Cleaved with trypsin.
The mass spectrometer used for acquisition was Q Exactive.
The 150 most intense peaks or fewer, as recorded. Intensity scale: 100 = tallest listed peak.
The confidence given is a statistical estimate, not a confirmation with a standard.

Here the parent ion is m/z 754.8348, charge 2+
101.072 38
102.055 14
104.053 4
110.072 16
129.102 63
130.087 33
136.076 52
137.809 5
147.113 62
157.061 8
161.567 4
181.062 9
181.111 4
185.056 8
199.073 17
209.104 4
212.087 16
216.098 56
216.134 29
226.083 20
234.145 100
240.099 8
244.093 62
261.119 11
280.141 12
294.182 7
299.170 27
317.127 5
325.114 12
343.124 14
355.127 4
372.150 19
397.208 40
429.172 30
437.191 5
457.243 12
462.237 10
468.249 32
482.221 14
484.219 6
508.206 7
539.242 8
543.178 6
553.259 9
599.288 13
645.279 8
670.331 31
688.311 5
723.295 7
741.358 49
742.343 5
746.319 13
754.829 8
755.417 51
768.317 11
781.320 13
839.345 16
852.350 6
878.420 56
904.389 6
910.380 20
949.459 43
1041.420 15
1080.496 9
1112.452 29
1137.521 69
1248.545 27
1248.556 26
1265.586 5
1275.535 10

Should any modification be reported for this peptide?
No reportable modification.

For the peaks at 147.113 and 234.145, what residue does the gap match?
Spacing 87.032 -> serine (S), residue mass 87.032.

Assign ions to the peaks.
147.113 is y1+, 234.145 is y2+, 397.208 is y3+, 468.249 is y4+, 599.288 is y5+, 670.331 is y6+, 741.358 is y7+, 878.420 is y8+, 949.459 is y9+, 1080.496 is y10+, 1137.521 is y11+, 1265.586 is y12+, 244.093 is b2+, 372.150 is b3+, 429.172 is b4+, 768.317 is b7+, 839.345 is b8+, 910.380 is b9+, 1041.420 is b10+, 1112.452 is b11+, 1275.535 is b12+, 129.102 is y1-H2O+, 130.087 is y1-NH3+, 216.134 is y2-H2O+, 1248.545 is y12-NH3+, 226.083 is b2-H2O+, 355.127 is b3-NH3+, 543.178 is b5-NH3+, 216.098 is a2+, 746.319 is parent-NH3++, 209.104 is int(AH), 280.141 is int(AHA), 317.127 is int(QGM), 101.072 is Q immonium, 102.055 is E immonium, 104.053 is M immonium, 110.072 is H immonium, 136.076 is Y immonium

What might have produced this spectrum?
1. NEQGMAHAAMAYSK (0.99)